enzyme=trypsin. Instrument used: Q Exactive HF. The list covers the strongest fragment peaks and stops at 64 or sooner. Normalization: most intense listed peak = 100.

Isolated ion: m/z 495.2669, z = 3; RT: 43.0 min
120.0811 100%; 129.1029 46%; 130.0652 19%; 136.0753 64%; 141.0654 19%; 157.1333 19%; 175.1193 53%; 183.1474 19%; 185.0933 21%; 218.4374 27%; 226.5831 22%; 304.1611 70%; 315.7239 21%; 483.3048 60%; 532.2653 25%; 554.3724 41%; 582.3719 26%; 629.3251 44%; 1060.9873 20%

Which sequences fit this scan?
RIVNVTGDPIDER [secure, 99%]

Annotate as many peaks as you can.
mz,ion
175.1193,y1+
304.1611,y2+
483.3048,b4+
582.3719,b5+
629.3251,y5+

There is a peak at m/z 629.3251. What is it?
The peak at m/z 629.3251 is the ion y5+, which here means the last 5 residues (PIDER), charge 1+.

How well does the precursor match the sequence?
theoretical_mz=495.2670; error=-0.1 ppm.

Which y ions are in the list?
y1, y2 and y5.

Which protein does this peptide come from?
ATP synthase subunit beta (IFM53868_02945, A0ABQ1AFI6, Aspergillus udagawae), residues 132 to 144 (not unique: other genes encoding it, 4).